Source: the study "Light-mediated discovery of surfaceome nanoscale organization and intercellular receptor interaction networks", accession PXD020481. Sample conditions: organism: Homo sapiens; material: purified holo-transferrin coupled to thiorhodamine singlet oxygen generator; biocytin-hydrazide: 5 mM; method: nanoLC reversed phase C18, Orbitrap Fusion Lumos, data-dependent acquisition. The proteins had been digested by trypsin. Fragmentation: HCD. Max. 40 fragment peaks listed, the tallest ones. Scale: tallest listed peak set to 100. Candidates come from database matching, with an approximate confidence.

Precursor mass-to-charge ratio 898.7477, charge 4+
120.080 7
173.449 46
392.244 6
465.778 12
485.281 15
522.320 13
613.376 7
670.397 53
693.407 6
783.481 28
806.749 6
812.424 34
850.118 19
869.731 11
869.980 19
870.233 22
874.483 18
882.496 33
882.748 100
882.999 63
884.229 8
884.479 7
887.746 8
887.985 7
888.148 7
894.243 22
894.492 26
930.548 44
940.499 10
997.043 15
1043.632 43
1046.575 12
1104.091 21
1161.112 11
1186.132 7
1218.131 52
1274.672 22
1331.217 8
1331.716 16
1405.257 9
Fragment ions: 485.281 = y4, 613.376 = y5 +K, 670.397 = y6 +G, 783.481 = y7 +L, 392.244 = y7^2+, 930.548 = y8 +F, 465.778 = y8^2+, 1043.632 = y9 +L, 522.320 = y9^2+, 940.499 = b15^2+, 997.043 = b16^2+ +I, 1046.575 = b17^2+ +V, 1104.091 = b18^2+ +D, 1161.112 = b19^2+ +N, 1218.131 = b20^2+ +N, 812.424 = b20^3+, 1274.672 = b21^2+ +I, 850.118 = b21^3+, 1331.217 = b22^2+ +L, 882.496 = p-CH4SO^4+, 894.243 = p-NH3^4+, 120.080 = Imm-F, 882.748 = p-CH4SO^4+ 13C, 882.999 = p-CH4SO^4+ 13C2, 894.492 = p-NH3^4+ 13C, 1331.716 = b22^2+ 13C
Best hit: LNSQRLVFNRPFLM(ox)FIVDNNILFLGKVNRP selected as M+1
Estimated confidence: high, 85%
Other candidates: none of these [very low, 15%]
Mods: oxidation on M14
Chemical formula: C166H264N46O41S
Theoretical neutral mass: 3589.9708 Da
Explained intensity: 79%
Neutral mass: 3590.962 Da (M+1 peak)
Order not fixed by the main ion series: L1-F15, V27-P30